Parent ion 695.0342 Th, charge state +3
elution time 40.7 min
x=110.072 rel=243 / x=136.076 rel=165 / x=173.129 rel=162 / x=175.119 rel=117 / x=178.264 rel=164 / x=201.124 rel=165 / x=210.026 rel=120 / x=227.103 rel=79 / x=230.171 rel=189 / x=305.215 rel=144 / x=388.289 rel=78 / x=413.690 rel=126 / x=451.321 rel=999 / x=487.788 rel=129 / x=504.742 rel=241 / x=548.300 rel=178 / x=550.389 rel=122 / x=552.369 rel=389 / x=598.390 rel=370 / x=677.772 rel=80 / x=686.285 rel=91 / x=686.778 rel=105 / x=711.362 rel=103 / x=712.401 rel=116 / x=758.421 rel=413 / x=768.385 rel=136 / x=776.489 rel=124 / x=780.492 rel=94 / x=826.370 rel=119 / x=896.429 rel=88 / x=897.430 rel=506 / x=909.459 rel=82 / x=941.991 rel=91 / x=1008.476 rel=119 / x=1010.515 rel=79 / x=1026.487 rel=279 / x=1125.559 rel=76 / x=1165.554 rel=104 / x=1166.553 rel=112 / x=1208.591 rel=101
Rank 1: VTPQREEGEVTVC[+57.0215]FK[+304.2071] (secure)
PTMs: carbamidomethylation on C13 and a TMTpro tag on K15
Calculated monoisotopic mass: 2082.0740 Da
Backbone bonds with an ion: 6 of 14
Species: Mus musculus
Neutral mass: 2082.081 Da
Residues whose order the peaks leave open: V1-T2, P3-E9, T11-V12
Annotated peaks:
451.321	y1 +K[+304.2071]
598.390	y2 +F
758.421	y3 +C[+57.0215]
941.991	y13²⁺
201.124	b2 +VT
1026.487	b9
1125.559	b10 +V
1008.476	b9-H2O
504.742	b9-H2O²⁺
1208.591	b11-H2O
173.129	a2
305.215	tag ion

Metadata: organism=Mus musculus. Conditions of this sample: material: heart. Protein digestion was performed with trypsin. Precursors were fragmented using HCD; instrument: Orbitrap Fusion Lumos.